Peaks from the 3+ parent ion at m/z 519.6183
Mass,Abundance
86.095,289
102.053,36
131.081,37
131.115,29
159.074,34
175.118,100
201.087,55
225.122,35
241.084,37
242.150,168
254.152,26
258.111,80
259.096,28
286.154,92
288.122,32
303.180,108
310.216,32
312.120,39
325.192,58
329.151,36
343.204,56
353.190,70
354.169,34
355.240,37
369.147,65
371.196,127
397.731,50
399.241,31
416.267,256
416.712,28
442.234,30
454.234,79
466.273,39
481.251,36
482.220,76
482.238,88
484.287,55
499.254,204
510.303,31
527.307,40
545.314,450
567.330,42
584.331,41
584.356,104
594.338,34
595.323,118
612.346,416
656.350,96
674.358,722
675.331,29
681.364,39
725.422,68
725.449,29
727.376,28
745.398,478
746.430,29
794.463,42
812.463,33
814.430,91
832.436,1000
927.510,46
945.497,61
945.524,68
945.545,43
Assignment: LQEAGILSAEELQR
Estimated probability: 99%
Not ruled out: n/a
Modifications: none
Calculated mass: 1555.8206 Da
Precursor mass error: +8.0 ppm
Backbone bonds with an ion: 12 of 13
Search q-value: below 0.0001
Protein match: Plectin (PLEC, Q15149)
Protein positions: 2795-2808
Measured neutral mass: 1555.833 Da
Matched peaks: {"y1+": 175.12, "y2+": 303.18, "y3+": 416.27, "y4+": 545.31, "y5+": 674.36, "y6+": 745.40, "y7+": 832.44, "y7++": 416.71, "y8+": 945.50, "b2+": 242.15, "b3+": 371.20, "b4+": 442.23, "b5+": 499.25, "b6+": 612.35, "b7+": 725.42, "b8+": 812.46, "y2-NH3+": 286.15, "y3-NH3+": 399.24, "y4-H2O+": 527.31, "y5-H2O+": 656.35, "y6-H2O+": 727.38, "y8-H2O+": 927.51, "b2-NH3+": 225.12, "b3-H2O+": 353.19, "b3-NH3+": 354.17, "b5-H2O+": 481.25, "b5-NH3+": 482.22, "b6-H2O+": 594.34, "b6-NH3+": 595.32, "b8-H2O+": 794.46, "a3+": 343.20, "EA internal": 201.09, "EE-H2O internal": 241.08, "QE internal": 258.11, "EE internal": 259.10, "SAE internal": 288.12, "QEA internal": 329.15, "AGIL internal": 355.24, "imm(L/I)": 86.10}

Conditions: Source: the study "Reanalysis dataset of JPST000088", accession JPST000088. Organism(s): Homo sapiens. Raw data were re-searched with three search engines and a combined score under target-decoy FDR control. Runs are repeated analyses of the same fibroblast line, with no experimental groups. enzyme=trypsin. Instrument for these spectra: TripleTOF 5600.